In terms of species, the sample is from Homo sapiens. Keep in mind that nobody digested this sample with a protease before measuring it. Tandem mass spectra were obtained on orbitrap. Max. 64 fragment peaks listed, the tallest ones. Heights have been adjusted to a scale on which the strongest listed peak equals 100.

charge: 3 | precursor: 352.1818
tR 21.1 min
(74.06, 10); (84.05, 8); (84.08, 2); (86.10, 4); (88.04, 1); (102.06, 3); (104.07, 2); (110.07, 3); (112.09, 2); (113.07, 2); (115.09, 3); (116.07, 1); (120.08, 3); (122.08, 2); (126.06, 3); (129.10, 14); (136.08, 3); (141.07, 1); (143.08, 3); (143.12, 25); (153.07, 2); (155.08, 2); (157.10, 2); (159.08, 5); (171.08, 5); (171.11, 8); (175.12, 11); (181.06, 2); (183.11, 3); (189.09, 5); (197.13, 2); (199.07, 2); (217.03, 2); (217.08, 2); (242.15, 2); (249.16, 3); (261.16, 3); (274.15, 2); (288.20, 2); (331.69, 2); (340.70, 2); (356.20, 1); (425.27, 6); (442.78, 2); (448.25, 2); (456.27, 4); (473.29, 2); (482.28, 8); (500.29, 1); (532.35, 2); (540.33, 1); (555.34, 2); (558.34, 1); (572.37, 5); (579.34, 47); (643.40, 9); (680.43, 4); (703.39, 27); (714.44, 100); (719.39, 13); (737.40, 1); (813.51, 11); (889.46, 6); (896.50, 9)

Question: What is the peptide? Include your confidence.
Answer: ESTGTPGHLR
P(correct): 99%

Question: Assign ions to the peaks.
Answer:
74.06: T immonium
84.05: E-H2O immonium
86.10: L/I immonium
102.06: a_1+
110.07: H immonium
112.09: R-NH3 immonium
175.12: y_1+
189.09: a_2+
199.07: b_2-H2O+
217.08: b_2+
288.20: y_2+
331.69: y_6-H2O++
340.70: y_6++
425.27: y_3+
482.28: y_4+
579.34: y_5+
719.39: y_7-H2O+
737.40: y_7+

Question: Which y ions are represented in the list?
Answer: y1, y2, y3, y4, y5, y6 and y7.

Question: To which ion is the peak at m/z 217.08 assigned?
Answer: m/z 217.08 is b_2+: the first 2 residues (ES), charge 1+.

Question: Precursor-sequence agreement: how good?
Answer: The calculated value is m/z 352.1807, and the resulting error is +3.1 ppm.

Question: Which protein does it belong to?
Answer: Oxidation resistance protein 1 (OXR1, Q8N573), residues 387 to 396.